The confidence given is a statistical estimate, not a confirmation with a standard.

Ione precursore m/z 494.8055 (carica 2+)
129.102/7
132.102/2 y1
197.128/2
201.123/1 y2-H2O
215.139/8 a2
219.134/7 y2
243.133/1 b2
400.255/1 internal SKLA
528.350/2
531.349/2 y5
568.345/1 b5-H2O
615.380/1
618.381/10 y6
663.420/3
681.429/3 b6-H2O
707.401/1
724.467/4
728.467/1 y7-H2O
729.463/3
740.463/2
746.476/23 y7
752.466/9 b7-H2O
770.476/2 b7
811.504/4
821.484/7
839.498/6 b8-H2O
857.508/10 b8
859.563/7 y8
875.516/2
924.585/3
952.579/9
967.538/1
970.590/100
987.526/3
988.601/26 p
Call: EIKSKLASL [0.99]
Elemental formula: C44H81N11O14 | Calculated monoisotopic mass: 987.5964 Da | Mass error: +0.0 ppm | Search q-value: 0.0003 | Species: Homo sapiens | Observed mass: 987.596 Da | Stretches of unproven order: K5-A7

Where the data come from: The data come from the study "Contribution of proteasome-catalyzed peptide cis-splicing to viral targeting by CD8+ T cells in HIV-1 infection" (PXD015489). Taxonomy: Homo sapiens. Sample conditions: strain: C8166; material: T cell line cells; treatment: HIV-1 IIIB infection; extract: HLA class I-bound peptides (W6/32 immunoprecipitation). The workflow contained no protease digestion step. Data acquired on Orbitrap Fusion Lumos.